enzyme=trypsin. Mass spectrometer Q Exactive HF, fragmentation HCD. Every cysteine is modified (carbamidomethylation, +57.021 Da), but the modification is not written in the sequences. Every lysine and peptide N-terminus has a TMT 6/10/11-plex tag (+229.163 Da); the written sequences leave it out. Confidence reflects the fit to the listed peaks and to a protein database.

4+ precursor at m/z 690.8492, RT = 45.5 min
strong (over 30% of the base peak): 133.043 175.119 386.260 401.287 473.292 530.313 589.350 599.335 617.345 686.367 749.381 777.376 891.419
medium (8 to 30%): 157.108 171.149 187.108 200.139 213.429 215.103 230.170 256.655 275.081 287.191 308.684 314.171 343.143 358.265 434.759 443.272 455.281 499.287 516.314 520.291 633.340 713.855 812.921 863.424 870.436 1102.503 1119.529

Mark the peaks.
175.12 → y1 +R
401.29 → y3 +II
516.31 → y4 +D
443.27 → y7^2+ +GRR
287.19 → b1 +G
386.26 → b2 +V
473.29 → b3 +S
530.31 → b4 +G
617.35 → b5 +S
777.38 → b6 +C
891.42 → b7 +N
1119.53 → b9 +ID
157.11 → y1-H2O
499.29 → y4-NH3
434.76 → y7-NH3^2+
520.29 → y9-H2O^2+
633.34 → y11-H2O^2+
812.92 → y14-NH3^2+
870.44 → y15-NH3^2+
455.28 → b3-H2O
599.34 → b5-H2O
1102.50 → b9-NH3
358.27 → a2
589.35 → a5
749.38 → a6
863.42 → a7
187.11 → internal VS
215.10 → internal DV
275.08 → internal CN
314.17 → internal DVV
133.04 → imm C(cam)
230.17 → cleaved tag

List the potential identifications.
#1 GVSGSCNIDVVCPEGDGRRDIIR 99%

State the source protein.
Protease 1 (P15636, Achromobacter lyticus), residues 206 to 228.

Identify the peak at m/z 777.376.
The ion b6 accounts for m/z 777.376: the first 6 residues (GVSGSC), charge 1+.